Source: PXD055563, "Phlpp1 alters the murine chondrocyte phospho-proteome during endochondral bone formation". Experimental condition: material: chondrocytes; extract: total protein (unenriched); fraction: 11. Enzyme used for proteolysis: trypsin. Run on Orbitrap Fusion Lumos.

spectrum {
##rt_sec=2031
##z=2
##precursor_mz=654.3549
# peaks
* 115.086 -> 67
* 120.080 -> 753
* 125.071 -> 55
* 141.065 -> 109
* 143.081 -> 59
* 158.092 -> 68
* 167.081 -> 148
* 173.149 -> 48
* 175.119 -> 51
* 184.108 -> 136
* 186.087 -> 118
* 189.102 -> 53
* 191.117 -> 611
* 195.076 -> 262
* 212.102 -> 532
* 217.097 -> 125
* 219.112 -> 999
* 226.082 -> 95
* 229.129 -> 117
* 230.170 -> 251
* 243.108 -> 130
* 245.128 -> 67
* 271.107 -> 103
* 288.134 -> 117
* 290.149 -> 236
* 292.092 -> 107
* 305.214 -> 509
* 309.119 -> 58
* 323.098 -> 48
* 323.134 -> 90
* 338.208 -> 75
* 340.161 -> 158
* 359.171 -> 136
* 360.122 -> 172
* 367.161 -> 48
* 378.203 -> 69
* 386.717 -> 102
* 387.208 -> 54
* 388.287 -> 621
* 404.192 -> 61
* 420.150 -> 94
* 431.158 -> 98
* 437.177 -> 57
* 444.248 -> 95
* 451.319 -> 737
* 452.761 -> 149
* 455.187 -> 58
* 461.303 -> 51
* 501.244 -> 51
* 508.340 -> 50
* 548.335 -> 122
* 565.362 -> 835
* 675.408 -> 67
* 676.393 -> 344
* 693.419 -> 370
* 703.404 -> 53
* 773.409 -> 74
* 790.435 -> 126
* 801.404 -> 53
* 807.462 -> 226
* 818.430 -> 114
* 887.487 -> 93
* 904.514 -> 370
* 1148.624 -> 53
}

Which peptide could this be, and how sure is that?
FAANPNQNK[+304.2071]
Certainty: confident

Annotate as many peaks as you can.
219.112: b2
565.362: y2
120.080: F immonium
451.319: y1
191.117: a2
212.102: int NP
305.214: tag ion
693.419: y3
904.514: y5
676.393: y3-NH3
290.149: b3
807.462: y4
340.161: int PNQ
452.761: y5++
184.108: int NP-CO
243.108: int NQ
790.435: y4-NH3
548.335: y2-NH3
186.087: int AN
444.248: y5-NH3++
887.487: y5-NH3
158.092: int AN-CO
675.408: y3-H2O
115.086: int AA-CO
404.192: b4
143.081: int AA
501.244: b5

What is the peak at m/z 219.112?
m/z 219.112 = b2; the first 2 residues (FA), charge 1+.

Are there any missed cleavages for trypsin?
Missed cleavages: none.